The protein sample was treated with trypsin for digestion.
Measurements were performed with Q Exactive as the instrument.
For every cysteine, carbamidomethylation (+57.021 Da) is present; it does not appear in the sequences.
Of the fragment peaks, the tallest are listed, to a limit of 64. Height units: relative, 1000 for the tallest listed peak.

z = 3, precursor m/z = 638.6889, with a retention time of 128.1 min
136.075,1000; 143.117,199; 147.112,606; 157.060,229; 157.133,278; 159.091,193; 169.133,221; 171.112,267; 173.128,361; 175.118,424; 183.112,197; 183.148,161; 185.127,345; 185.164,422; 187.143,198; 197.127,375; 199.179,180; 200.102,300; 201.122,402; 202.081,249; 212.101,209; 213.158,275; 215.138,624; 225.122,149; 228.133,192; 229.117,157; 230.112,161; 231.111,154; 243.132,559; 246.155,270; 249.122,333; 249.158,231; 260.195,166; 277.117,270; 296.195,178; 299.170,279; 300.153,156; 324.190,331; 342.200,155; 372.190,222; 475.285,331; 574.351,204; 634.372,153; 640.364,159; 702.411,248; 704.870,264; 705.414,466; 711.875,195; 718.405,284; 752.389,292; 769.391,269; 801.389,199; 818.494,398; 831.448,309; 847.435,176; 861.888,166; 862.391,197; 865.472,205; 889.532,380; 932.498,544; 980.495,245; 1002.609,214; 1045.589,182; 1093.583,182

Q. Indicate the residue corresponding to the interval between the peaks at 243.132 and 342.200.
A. The separation is 99.068, consistent with valine (V) at residue mass 99.068.

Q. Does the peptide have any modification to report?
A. The answer is no.

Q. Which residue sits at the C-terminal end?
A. That is lysine (K).

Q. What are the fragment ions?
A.
  147.112 y1
  215.138 a2
  225.122 b2-18
  243.132 b2
  260.195 y2
  299.170 int(VAQ)
  324.190 b3-18
  342.200 b3
  475.285 y4
  574.351 y5
  640.364 b6
  702.411 y6
  831.448 y7
  932.498 y8
  1045.589 y9

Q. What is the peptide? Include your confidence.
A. ELVAQVTQLTEQVNTLK - high